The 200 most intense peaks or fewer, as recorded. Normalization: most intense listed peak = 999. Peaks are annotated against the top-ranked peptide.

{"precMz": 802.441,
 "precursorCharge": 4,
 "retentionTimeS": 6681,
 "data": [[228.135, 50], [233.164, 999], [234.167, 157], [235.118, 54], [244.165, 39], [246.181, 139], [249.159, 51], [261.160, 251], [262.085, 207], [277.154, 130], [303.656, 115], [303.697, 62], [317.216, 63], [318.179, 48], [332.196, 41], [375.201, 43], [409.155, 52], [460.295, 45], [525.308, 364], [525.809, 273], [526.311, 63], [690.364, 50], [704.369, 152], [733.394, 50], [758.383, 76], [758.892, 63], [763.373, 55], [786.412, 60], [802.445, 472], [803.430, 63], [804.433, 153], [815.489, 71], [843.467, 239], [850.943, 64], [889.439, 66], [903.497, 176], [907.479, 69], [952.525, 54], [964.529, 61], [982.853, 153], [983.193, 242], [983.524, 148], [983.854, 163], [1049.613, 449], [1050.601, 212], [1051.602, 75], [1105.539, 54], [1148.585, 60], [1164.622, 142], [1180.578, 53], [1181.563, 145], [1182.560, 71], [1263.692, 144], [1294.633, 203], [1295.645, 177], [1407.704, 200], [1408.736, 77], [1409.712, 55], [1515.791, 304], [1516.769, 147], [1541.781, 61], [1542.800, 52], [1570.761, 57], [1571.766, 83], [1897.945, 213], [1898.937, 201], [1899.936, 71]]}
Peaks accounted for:
228.135	int(LGG)
233.164	a_2
234.167	a_2 iso1
235.118	int(PH)
246.181	y_2
249.159	int(IY-CO)
261.160	b_2
277.154	int(IY)
317.216	y_3
318.179	b_3
375.201	b_4
525.308	y_9++
525.809	y_9++ iso1
526.311	y_9++ iso2
733.394	int(PHKEQI)
815.489	y_7
907.479	b_16-NH3++
982.853	y_26+++
983.193	y_26+++ iso1
983.524	y_26+++ iso2
983.854	y_26+++ iso3
1049.613	y_9
1164.622	y_10
1263.692	y_11
Leading candidate: FLGGIEDMPRIPDIIYIVDPHKEQIAVK (confidence 90%)
Formula: C148H236N36O41S
Share of listed intensity explained: 47%
Bonds covered: 9 of 27
Neutral mass: 3205.735 Da

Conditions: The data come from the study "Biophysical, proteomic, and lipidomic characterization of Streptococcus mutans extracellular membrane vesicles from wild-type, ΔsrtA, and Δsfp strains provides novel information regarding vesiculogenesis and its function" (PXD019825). Sample organism: Streptococcus mutans serotype C. Experimental condition: material: cytoplasmic membrane; medium: Terleckyj defined medium; genotype: wild type. Proteins were subjected to digestion with trypsin. Measurements were performed with Q Exactive HF as the instrument.